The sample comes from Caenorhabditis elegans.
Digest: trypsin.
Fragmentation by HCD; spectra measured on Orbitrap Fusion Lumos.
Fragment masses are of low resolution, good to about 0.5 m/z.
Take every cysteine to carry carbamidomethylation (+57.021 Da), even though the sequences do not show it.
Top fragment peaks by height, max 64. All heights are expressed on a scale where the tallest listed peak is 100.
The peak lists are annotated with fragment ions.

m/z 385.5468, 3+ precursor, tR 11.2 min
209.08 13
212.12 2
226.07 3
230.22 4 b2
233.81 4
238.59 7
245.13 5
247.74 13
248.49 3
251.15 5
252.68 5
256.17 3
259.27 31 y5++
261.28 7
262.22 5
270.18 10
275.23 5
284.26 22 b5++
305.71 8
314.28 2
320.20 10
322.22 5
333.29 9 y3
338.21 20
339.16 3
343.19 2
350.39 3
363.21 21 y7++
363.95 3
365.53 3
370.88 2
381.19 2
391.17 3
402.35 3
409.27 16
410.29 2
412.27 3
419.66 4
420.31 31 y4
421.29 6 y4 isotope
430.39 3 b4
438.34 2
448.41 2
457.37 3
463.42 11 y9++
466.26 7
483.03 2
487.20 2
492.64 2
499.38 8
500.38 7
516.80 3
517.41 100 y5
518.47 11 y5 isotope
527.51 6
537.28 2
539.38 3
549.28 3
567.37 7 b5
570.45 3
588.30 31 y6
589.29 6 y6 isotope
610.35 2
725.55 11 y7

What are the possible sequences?
TKSLHAPSASR (confidence 99%)

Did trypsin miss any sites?
1 in total, after K2.

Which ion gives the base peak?
m/z 517.41 is y5: the last 5 residues (PSASR), charge 1+.

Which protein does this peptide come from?
Large ribosomal subunit protein uL13 (rpl-13A, Q27389), residues 116 to 126.